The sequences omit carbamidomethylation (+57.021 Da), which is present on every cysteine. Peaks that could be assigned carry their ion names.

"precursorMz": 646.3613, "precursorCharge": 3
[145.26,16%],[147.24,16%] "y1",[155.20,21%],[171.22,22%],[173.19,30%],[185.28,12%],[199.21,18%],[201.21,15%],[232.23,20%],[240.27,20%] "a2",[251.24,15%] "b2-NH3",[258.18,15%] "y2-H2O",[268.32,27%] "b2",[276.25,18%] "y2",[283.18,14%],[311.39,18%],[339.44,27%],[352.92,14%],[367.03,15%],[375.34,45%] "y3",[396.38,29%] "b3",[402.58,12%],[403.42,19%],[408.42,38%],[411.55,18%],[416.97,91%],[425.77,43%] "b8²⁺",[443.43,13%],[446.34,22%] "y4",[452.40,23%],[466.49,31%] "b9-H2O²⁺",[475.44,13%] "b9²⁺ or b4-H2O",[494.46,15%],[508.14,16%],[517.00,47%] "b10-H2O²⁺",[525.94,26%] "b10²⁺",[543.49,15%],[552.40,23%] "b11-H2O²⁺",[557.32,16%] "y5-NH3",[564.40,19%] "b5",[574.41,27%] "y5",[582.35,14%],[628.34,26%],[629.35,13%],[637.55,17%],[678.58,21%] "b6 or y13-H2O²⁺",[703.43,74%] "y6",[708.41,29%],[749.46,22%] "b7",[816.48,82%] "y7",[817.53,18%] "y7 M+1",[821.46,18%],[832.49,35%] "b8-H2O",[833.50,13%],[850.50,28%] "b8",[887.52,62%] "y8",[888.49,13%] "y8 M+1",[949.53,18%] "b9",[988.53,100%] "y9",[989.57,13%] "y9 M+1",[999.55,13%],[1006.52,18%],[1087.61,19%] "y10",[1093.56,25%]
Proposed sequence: [Delta:H(2)C(2)]-LKQPANATVTAIEQAVEK, 80%

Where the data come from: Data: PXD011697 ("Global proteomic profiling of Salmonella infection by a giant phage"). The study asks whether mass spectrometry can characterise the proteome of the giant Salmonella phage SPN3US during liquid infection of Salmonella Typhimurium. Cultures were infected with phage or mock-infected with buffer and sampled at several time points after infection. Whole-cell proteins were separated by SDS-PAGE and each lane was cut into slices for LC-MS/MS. Conditions of this sample: organism: Salmonella enterica serovar Typhimurium; material: cells; medium: M9CA medium with glucose. The peptides come from proteins digested with trypsin. Spectrometer: Orbitrap Fusion Lumos. The fragment scans are low resolution (about ±0.5 m/z).